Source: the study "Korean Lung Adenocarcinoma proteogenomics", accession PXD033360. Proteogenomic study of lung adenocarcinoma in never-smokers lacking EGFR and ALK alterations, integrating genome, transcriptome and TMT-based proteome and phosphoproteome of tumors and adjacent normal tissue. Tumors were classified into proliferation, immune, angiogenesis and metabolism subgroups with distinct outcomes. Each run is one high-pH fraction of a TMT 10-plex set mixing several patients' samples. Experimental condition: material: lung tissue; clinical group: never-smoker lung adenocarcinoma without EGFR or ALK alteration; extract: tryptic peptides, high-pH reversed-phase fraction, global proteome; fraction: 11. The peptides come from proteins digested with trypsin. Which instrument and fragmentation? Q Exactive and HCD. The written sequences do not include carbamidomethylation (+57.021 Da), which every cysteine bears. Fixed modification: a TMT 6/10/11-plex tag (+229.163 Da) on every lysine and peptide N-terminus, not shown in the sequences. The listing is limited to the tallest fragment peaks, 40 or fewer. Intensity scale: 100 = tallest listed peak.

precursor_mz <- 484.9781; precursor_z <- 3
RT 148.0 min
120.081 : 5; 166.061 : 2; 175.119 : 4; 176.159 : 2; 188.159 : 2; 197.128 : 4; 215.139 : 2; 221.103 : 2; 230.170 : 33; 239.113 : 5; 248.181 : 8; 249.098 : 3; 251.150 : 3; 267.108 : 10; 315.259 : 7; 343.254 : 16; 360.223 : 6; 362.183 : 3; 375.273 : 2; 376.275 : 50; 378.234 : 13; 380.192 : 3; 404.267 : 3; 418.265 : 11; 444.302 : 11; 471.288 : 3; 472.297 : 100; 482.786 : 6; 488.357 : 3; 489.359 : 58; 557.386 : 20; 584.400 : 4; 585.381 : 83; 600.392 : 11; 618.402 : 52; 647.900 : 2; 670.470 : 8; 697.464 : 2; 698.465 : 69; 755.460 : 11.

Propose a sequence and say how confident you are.
LEILHEIK
Match confidence: high

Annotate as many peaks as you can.
230.170,whole tag
239.113,internal HE-CO
249.098,internal HE-H2O
251.150,internal LH
267.108,internal HE
315.259,a1
343.254,b1
362.183,internal LHE-H2O
376.275,y1
378.234,y4²⁺
380.192,internal LHE
418.265,b5²⁺
444.302,a2
472.297,b2
482.786,b6²⁺
489.359,y2
557.386,a3
585.381,b3
600.392,y3-H2O
618.402,y3
670.470,a4
698.465,b4
755.460,y4